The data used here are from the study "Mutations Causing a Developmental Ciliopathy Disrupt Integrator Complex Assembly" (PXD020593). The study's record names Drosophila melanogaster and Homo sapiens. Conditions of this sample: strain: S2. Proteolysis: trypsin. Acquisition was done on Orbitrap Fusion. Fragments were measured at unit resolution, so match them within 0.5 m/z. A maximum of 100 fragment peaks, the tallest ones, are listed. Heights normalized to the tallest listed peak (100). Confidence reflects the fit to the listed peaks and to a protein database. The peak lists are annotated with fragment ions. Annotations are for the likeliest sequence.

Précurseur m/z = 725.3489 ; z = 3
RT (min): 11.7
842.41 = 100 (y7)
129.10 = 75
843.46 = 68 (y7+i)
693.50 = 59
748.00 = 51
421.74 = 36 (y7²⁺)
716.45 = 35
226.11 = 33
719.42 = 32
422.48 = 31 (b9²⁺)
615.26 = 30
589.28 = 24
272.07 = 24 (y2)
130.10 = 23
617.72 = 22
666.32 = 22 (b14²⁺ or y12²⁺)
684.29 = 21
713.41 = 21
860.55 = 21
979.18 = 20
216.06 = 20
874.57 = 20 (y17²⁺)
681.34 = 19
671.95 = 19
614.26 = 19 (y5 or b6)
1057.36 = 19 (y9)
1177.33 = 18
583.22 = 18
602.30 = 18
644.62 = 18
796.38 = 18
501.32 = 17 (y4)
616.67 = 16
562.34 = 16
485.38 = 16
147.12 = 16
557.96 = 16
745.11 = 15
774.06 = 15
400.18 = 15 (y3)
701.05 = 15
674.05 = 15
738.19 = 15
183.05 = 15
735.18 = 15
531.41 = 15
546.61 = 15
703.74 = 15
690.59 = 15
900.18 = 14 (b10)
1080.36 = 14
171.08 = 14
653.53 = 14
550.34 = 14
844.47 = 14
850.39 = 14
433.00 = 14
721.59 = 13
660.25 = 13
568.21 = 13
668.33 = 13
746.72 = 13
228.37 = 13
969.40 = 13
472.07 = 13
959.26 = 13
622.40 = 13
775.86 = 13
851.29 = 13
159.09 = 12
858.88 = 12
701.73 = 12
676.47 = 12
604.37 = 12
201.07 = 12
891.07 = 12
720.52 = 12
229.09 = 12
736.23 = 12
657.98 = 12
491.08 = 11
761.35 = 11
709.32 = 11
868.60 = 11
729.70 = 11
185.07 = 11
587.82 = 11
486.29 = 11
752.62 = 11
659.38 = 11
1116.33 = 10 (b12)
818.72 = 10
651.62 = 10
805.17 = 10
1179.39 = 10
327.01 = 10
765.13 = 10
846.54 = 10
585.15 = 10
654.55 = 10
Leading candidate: SSNHTSSAAGSENTPMLTKPR with an M+1 precursor (high, 85%)
Modified residues: none; Calculated mass: 2172.0229 Da; Cleavages seen: 8 of 20; Neutral mass: 2173.025 Da (M+1 peak)